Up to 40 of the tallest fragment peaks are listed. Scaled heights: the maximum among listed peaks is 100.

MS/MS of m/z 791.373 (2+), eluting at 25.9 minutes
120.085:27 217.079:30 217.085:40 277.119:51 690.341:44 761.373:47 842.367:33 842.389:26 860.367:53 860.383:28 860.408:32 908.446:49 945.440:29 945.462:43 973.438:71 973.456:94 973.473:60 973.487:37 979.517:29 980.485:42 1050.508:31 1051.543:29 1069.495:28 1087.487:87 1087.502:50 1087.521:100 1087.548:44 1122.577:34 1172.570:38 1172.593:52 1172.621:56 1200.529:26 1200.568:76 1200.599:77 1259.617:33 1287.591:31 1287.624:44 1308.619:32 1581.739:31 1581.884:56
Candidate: SDIDRDGTINLSEF
Estimated probability: 90%
Lower-ranked matches: none close
PTMs: none; Chemical formula: C66H104N18O27; Calculated mass: 1580.7318 Da; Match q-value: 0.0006; Protein match: Calcium and integrin-binding protein 1 (CIB1, Q99828); Neutral mass: 1580.731 Da; Order taken from the database: S1-D2, I3-T8, E13-F14
Peak assignments:
m/z 277.119: y2-H2O
m/z 690.341: y12++
m/z 842.367: b8-H2O
m/z 860.367: b8
m/z 945.462: a9
m/z 973.456: b9
m/z 1069.495: b10-H2O
m/z 1087.502: b10
m/z 1172.593: a11
m/z 1200.599: b11
m/z 1259.617: a12
m/z 1287.624: b12
m/z 1581.739: p

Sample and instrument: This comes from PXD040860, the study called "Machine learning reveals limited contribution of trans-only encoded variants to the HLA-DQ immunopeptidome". Sample: Homo sapiens. Recorded for this sample: run type: fraction series; strain: IHW09090; material: HLA-homozygous B lymphoblastoid cells; medium: RPMI with 15% fetal bovine serum and sodium pyruvate; extract: HLA-DQ-bound peptides (SPVL3 antibody affinity eluate); fraction: RP-HPLC fraction 23. Enzyme: none (no digestion step). MS used: TripleTOF 5600.